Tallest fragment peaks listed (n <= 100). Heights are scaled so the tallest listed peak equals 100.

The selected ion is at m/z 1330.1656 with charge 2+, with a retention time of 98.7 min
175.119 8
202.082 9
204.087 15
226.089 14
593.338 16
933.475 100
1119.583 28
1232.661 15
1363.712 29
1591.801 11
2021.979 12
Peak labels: 175.119 -> y1, 202.082 -> b2, 593.338 -> y5, 933.475 -> y8, 1119.583 -> y10, 1232.661 -> y11, 1363.712 -> y12, 1591.801 -> y14
Ranked matches:
  SNLNPIWNEEVMLSVPQDYGVVR: 90%
Formula: C118H183N31O37S
Precursor mass error: +2.1 ppm
Share of listed intensity explained: 84%
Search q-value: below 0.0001
From protein: ADP-ribosylation factor GTPase-activating protein AGD12-like (LOC101267752, A0A3Q7FGZ0)
Position in protein: 215-237
Measured neutral mass: 2658.317 Da
Residues whose order the peaks leave open: S1-N2, L3-E9, E10-V11, S14-V15, P16-D18, Y19-V22

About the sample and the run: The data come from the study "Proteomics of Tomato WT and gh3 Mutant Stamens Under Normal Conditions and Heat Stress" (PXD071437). Taxon: Solanum lycopersicum. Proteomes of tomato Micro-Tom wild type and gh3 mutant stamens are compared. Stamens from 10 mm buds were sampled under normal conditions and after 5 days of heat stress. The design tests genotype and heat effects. The sample: strain: Micro-Tom; material: stamens from 10 mm floral buds. Protein cleavage by trypsin. What were the spectra measured on? Q Exactive.